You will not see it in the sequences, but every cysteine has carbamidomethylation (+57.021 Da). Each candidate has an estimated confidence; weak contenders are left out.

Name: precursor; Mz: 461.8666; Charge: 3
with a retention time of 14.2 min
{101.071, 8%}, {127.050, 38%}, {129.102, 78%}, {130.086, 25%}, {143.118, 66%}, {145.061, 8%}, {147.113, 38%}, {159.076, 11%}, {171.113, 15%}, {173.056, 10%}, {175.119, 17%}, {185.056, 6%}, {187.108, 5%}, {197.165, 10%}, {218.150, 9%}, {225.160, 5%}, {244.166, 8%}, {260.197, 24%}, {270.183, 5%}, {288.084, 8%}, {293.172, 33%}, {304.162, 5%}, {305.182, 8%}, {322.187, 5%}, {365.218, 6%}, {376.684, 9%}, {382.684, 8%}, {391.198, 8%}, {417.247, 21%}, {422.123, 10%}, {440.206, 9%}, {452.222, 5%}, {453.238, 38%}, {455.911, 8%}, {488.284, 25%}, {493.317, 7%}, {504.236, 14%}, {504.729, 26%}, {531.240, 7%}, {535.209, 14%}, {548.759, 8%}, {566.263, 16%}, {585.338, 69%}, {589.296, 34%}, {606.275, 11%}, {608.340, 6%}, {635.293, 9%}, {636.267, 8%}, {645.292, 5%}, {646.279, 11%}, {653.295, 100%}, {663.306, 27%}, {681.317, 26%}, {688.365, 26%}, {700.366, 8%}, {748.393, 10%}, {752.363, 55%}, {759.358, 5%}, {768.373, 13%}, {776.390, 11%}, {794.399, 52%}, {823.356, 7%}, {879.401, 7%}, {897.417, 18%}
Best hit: GDDAQECDKFAK
Chance of being right: 99%
PTMs: only the fixed ones | Chemical formula: C56H86N16O23S | Theoretical neutral mass: 1382.5772 Da | Matched intensity: 26% | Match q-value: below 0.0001 | Measured neutral mass: 1382.578 Da
Peak assignments:
- y1-H2O, 129.102
- y1, 147.113
- y8-NH3²⁺, 504.729
- y1-NH3, 130.086
- y7, 897.417
- y8-H2O²⁺, 504.236
- y6, 768.373
- y10²⁺, 606.275
- b2, 173.056
- y2, 218.150
- y7-H2O²⁺, 440.206
- immonium Q, 101.071
- y9²⁺, 548.759
- a2, 145.061
- b3, 288.084
- y4, 493.317
- y7-H2O, 879.401
- y3, 365.218
- y5, 608.340
Apparently also in the isolation window: GLVSNM(ox)TGK (2+), giving b2 171.113, b3 270.183, y3 305.182, y4 452.222, y5 566.263, y6 653.295, y7 752.363

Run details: The sample was prepared from Lathyrus oleraceus. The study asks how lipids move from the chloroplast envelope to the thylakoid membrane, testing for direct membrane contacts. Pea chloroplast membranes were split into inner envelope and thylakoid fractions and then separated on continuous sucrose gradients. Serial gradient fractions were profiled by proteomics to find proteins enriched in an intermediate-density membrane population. Recorded for this sample: material: chloroplast membrane fraction; extract: sucrose gradient membrane fraction, in-gel tryptic digest. The proteins underwent trypsin digestion. Run on Orbitrap Eclipse.